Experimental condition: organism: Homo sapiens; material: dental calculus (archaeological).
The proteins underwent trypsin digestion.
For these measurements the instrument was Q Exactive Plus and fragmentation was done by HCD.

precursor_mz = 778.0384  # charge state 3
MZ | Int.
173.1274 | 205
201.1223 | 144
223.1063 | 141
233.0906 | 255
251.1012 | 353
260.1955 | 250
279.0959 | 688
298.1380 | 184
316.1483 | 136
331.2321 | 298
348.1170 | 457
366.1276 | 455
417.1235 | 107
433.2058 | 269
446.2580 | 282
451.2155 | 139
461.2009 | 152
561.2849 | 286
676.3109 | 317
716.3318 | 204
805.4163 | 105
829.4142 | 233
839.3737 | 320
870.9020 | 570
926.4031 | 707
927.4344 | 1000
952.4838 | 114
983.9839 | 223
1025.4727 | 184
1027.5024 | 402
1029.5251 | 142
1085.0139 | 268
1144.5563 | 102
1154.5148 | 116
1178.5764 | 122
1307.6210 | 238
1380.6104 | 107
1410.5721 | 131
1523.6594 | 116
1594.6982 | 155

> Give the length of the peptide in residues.
Its length is 20 residues.

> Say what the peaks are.
* 260.1955 = y2
* 331.2321 = y3
* 446.2580 = y4
* 561.2849 = y5
* 676.3109 = y6
* 839.3737 = y7
* 926.4031 = y8
* 1025.4727 = y9
* 1154.5148 = y10
* 1380.6104 = y12
* 870.9020 = y15 2+
* 983.9839 = y17 2+
* 1027.5024 = y18 2+
* 1085.0139 = y19 2+
* 279.0959 = b2
* 366.1276 = b3
* 805.4163 = b7
* 952.4838 = b8
* 1178.5764 = b10
* 1307.6210 = b11
* 348.1170 = b3-H2O
* 461.2009 = b4-H2O
* 251.1012 = a2
* 173.1274 = internal SI-CO
* 201.1223 = internal SI
* 298.1380 = internal DSI-H2O
* 316.1483 = internal DSI
* 417.1235 = internal DDDA

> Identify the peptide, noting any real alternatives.
YDSILGRFPEEVSYDDDAIK
ID confidence: secure, 99%